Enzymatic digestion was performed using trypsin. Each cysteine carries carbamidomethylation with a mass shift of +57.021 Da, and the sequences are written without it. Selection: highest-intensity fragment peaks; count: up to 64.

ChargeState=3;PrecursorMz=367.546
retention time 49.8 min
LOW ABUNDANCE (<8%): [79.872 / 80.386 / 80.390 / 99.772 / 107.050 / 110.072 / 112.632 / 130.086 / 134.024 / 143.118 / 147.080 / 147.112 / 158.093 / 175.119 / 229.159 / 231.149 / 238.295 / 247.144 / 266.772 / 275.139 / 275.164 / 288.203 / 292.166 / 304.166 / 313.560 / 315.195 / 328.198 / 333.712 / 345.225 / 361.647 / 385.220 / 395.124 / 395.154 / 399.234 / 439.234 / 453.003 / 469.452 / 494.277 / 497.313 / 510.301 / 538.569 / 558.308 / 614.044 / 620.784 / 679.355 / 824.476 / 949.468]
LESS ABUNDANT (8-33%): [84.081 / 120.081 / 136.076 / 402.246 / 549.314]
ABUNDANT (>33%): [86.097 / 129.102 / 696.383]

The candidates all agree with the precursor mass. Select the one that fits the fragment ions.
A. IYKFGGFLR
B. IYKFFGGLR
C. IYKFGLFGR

B, i.e. IYKFFGGLR.

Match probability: 0.99
Fragment assignments: 84.08 [imm(K-NH3)]; 86.10 [imm(L/I)]; 120.08 [imm(F)]; 136.08 [imm(Y)]; 158.09 [y1-NH3]; 175.12 [y1]; 275.16 [y5++]; 288.20 [y2]; 292.17 [YK internal]; 328.20 [y3-NH3]; 345.23 [y3]; 385.22 [y4-NH3]; 402.25 [y4]; 439.23 [YKF internal]; 494.28 [y8++]; 549.31 [y5]; 679.36 [y6-NH3]; 696.38 [y6]; 824.48 [y7]